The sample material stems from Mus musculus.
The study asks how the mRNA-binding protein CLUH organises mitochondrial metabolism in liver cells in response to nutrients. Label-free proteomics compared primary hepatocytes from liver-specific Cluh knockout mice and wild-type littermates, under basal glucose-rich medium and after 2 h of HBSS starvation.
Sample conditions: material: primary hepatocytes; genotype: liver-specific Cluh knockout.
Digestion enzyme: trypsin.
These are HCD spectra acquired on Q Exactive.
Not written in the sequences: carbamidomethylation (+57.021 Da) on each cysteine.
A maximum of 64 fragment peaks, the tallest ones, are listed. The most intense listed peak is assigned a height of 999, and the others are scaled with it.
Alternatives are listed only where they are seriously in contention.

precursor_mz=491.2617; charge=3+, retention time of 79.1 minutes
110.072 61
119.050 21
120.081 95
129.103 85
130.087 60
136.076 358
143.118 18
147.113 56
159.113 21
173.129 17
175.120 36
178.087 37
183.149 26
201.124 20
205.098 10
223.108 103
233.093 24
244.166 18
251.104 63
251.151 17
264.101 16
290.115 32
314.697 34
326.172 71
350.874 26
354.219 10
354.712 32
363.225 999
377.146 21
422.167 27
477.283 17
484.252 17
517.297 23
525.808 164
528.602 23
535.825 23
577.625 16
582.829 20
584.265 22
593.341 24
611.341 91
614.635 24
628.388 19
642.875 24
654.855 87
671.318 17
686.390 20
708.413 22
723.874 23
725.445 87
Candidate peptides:
1. YSGNPLDPPLRSR [0.99]
Precursor mass error: +3.6 ppm
Bonds covered: 8 of 12
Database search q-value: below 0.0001
Source protein: von Willebrand factor A domain-containing protein 8 (Vwa8, Q8CC88)
Taxon: Mus musculus
Precursor neutral mass: 1470.763 Da
Stretches of unproven order: L6-D7, P9-S12
Annotated peaks:
136.076: immonium Y
175.120: y1
223.108: a2
233.093: b2-H2O
251.104: b2
290.115: b3-H2O
314.697: y5(2+)
326.172: int(PLD)
354.219: y6-H2O(2+)
354.712: y6-NH3(2+)
363.225: y6(2+)
422.167: b4
477.283: y8(2+)
517.297: y9-NH3(2+)
525.808: y9(2+)
582.829: y10(2+)
611.341: y11(2+)
628.388: y5
654.855: y12(2+)
708.413: y6-NH3
725.445: y6